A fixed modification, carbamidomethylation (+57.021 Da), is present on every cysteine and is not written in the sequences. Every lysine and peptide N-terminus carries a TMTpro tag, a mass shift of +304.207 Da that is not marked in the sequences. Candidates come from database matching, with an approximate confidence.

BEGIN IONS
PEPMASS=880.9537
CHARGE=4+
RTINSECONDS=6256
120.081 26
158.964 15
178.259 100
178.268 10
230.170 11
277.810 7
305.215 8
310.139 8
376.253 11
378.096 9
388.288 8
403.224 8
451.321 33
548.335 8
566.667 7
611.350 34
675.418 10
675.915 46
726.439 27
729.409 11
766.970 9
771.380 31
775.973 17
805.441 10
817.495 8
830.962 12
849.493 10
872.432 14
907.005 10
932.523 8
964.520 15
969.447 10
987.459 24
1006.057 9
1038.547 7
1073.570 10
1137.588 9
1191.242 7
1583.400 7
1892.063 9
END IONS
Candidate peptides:
#1 ATAEQLKTVM[+15.9949]DDFAQFLDTCCK, 99%
Elemental formula: C134[13C]21H249N31[15N]6O48S3
Monoisotopic mass: 3519.7869 Da
Error: -0.4 ppm
Matched intensity: 57%
Protein match: Albumin (Alb, P07724)
Neutral mass: 3519.786 Da
Matched peaks: y1+ = 451.321, y2+ = 611.350, y3+ = 771.380, y4+ = 872.432, y5+ = 987.459, b1+ = 376.253, b3+ = 548.335, b5+ = 805.441, b7++ = 675.915, b8++ = 726.439, b9++ = 775.973, b10++ = 849.493, b11++ = 907.005, b12++ = 964.520, b14++ = 1073.570, y5-H2O+ = 969.447, b9-H2O++ = 766.970, internal-M[+15.9949]DD = 378.096, Imm-F = 120.081, whole tag = 305.215

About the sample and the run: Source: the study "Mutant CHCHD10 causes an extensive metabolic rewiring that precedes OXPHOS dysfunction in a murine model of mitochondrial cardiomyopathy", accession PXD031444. Species: Mus musculus. Peptides were produced with trypsin as the protease. The peptide ions were fragmented by HCD; the mass spectrometer was Orbitrap Fusion Lumos.